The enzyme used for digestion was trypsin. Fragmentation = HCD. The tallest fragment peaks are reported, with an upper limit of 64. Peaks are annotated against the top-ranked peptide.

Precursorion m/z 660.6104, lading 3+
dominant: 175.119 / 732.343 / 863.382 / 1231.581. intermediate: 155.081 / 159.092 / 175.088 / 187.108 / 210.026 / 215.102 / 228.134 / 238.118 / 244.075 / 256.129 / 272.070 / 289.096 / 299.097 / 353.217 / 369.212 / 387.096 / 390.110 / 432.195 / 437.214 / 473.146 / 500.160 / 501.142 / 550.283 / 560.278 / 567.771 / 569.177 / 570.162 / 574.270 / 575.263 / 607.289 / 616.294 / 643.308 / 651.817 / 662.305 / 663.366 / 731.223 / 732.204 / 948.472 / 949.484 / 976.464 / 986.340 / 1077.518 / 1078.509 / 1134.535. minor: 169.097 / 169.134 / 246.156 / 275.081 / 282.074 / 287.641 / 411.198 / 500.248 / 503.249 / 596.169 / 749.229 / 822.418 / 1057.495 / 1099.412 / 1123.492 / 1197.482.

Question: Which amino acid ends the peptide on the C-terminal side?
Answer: Residue: arginine (R).

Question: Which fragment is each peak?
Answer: 175.119 [y1 +R], 437.214 [y3 +FD], 574.270 [y4 +H], 287.641 [y4(2+)], 732.343 [y6 +AS], 863.382 [y7 +M], 432.195 [y7(2+)], 976.464 [y8 +L], 1077.518 [y9 +T], 1134.535 [y10 +G], 567.771 [y10(2+)], 1231.581 [y11 +P], 616.294 [y11(2+)], 651.817 [y12(2+) +A], 289.096 [b2 +QC(+57.02)], 749.229 [b6], 607.289 [y11-H2O(2+)], 643.308 [y12-NH3(2+)], 272.070 [b2-NH3], 387.096 [b3-NH3], 500.160 [b4-H2O], 501.142 [b4-NH3], 731.223 [b6-H2O], 732.204 [b6-NH3], 986.340 [b9-H2O], 155.081 [internal PG], 169.097 [internal AP], 238.118 [internal PGT-H2O], 256.129 [internal PGT], 275.081 [internal NC(+57.02)], 369.212 [internal PGTL], 390.110 [internal C(+57.02)DN]

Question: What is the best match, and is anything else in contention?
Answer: QC(+57.02)DNC(+57.02)APGTLMASHFDR
Certainty: 99%